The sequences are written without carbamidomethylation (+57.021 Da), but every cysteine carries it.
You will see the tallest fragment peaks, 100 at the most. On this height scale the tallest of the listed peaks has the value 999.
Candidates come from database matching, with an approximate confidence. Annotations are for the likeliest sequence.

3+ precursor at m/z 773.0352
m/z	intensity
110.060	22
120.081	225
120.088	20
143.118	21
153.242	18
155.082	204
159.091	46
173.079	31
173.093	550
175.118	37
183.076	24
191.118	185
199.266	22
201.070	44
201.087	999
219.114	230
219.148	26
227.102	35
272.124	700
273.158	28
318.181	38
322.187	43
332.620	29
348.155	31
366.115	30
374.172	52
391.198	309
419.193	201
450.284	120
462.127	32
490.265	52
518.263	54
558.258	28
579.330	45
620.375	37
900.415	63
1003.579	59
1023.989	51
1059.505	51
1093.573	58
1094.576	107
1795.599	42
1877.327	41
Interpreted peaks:
b2 201.087
b3 272.124
a2 173.093
a4 391.198
int. AF 219.114
F immonium 120.081
b4 419.193
int. AF-CO 191.118
y3 450.284
y15++ 900.415
y9 1093.573
b5 518.263
a5 490.265
W immonium 159.091
y4 579.330
y2 322.187
int. AFV 318.181
y1 175.118
int. EAF 348.155
b2-H2O 183.076
Candidate: AEAFVNTWSSMGQETVEKFR (90%)
Mods: none
Chemical formula: C102H153N27O33S
Precursor error: -0.3 ppm
Matched intensity: 80%
Backbone bonds with an ion: 9 of 19
Order not shown by the fragments: A1-E2, N6-M11, G12-V16

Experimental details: The material is from Homo sapiens. Digested with trypsin. Ions fragmented via HCD.